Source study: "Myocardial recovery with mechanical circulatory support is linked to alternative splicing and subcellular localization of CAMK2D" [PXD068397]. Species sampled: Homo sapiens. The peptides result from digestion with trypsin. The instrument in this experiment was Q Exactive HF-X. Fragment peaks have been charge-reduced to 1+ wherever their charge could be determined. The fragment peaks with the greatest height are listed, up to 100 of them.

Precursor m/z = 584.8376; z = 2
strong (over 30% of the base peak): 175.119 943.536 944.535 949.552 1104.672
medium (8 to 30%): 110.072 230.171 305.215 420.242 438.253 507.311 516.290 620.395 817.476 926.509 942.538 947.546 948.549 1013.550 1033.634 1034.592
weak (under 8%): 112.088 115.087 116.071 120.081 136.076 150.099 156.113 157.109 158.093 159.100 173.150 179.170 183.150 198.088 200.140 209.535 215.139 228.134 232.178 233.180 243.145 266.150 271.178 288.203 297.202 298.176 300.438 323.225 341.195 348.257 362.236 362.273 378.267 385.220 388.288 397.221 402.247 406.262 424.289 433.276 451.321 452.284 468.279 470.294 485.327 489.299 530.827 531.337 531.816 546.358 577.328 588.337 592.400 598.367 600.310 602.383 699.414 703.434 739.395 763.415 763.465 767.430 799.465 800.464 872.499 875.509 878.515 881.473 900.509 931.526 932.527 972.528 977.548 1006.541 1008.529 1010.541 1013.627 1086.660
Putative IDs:
1. [TMTpro]-TTLM[Oxidation]NIR - 90%
Modified residues: a TMTpro tag on the N-terminus and oxidation on M4; Elemental formula: C43[13C]7H90N12[15N]2O15S; Calculated mass: 1167.6606 Da; Precursor mass error: +0.0 ppm; Matched intensity: 18%; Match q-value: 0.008; Species: Homo sapiens; Neutral mass: 1167.661 Da
Peak labels: 112.088 -> immonium R-NH3 | 157.109 -> y1-H2O | 158.093 -> y1-NH3 | 175.119 -> y1 | 271.178 -> y2-NH3 | 288.203 -> y2 | 305.215 -> intact tag | 378.267 -> a1 | 385.220 -> y3-NH3 | 402.247 -> y3 | 406.262 -> b1 | 489.299 -> b2-H2O | 507.311 -> b2 | 592.400 -> a3 | 598.367 -> y5-CH4SO | 602.383 -> b3-H2O | 620.395 -> b3 | 699.414 -> y6-CH4SO | 703.434 -> b4-CH4SO | 763.415 -> y6 | 767.430 -> b4 | 817.476 -> b5-CH4SO | 881.473 -> b5